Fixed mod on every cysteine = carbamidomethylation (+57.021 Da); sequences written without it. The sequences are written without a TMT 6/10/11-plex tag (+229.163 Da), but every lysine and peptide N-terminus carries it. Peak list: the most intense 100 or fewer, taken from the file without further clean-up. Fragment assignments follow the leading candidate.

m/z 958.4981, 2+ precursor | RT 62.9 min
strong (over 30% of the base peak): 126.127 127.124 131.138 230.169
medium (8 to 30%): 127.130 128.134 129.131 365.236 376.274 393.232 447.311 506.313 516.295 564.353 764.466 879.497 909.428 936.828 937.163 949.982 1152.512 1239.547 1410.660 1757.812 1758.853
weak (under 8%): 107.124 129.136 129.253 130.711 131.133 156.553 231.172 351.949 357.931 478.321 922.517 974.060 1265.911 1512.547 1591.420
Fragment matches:
mz,ion
126.127,reporter ion
127.124,reporter ion
127.130,reporter ion
128.134,reporter ion
129.131,reporter ion
129.136,reporter ion
131.133,reporter ion
131.138,reporter ion
230.169,intact tag
231.172,intact tag isotope
365.236,a1
376.274,y1
393.232,b1
478.321,a2
506.313,b2
564.353,y3
764.466,y5
879.497,y6
909.428,b5
949.982,precursor-NH3^2
1152.512,b7
1239.547,b8
1410.660,y10
Match: YICENQDSISTK, probability 99%
Modified residues: only the fixed ones
Mass error: +2.8 ppm
Bonds covered: 8 of 11
From protein: Albumin (ALB, P49064)
Location: 287-298
Neutral mass: 1914.982 Da
Stretches of unproven order: C3-N5, S10-T11

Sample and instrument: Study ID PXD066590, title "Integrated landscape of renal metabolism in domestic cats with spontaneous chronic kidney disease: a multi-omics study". Sampled organism(s): Felis catus. Sample conditions: material: kidney cortex. Digest: trypsin. Measurements were performed with Orbitrap Fusion Lumos as the instrument.